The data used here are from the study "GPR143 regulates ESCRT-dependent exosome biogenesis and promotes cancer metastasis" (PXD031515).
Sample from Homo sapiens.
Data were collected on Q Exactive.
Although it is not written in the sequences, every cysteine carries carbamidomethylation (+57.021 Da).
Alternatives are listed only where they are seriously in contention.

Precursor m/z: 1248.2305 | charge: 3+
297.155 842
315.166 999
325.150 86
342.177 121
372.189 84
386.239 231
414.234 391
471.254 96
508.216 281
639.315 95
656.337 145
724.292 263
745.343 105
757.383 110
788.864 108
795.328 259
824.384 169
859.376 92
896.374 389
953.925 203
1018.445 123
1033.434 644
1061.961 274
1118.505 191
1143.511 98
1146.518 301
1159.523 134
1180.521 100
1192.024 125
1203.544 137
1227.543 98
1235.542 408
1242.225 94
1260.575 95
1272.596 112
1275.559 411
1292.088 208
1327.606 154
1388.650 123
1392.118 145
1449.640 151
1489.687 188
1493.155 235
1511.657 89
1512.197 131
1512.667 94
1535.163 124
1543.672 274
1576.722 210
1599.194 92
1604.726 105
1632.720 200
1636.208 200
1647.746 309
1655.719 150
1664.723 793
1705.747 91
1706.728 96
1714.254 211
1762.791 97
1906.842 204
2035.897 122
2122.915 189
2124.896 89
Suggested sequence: VSQVGGQTSDEALSM[+15.9949]LSEGSDASTIEIHTASESCNK at M+1 (firm)
Modified residues: oxidation on M15
Formula: C149H245N43O65S2
Cleavages seen: 27 of 35
Taxon: Homo sapiens
Ion assignments: 508.216: y4+, 724.292: y6+, 795.328: y7+, 896.374: y8+, 1033.434: y9+, 1146.518: y10+, 1275.559: y11+, 1388.650: y12+, 1489.687: y13+, 745.343: y13++, 1576.722: y14+, 788.864: y14++, 1647.746: y15+, 824.384: y15++, 1762.791: y16+, 1906.842: y18+, 953.925: y18++, 2035.897: y19+, 1018.445: y19++, 2122.915: y20+, 1061.961: y20++, 1118.505: y21++, 1192.024: y22++, 1235.542: y23++, 1292.088: y24++, 1327.606: y25++, 1392.118: y26++, 1449.640: y27++, 1493.155: y28++, 1543.672: y29++, 1636.208: y31++, 1664.723: y32++, 1714.254: y33++, 315.166: b3+, 414.234: b4+, 471.254: b5+, 656.337: b7+, 757.383: b8+, 1159.523: b12+, 1272.596: b13+, 1203.544: y23-CH4SO++, 1511.657: y29-CH4SO++, 1535.163: y29-NH3++, 1599.194: y30-NH3++, 1632.720: y32-CH4SO++, 1655.719: y32-H2O++, 1705.747: y33-NH3++, 297.155: b3-H2O+, 639.315: b7-NH3+, 386.239: a4+, 1242.225: parent-NH3+++, 342.177: int QVGG, 372.189: int SQVG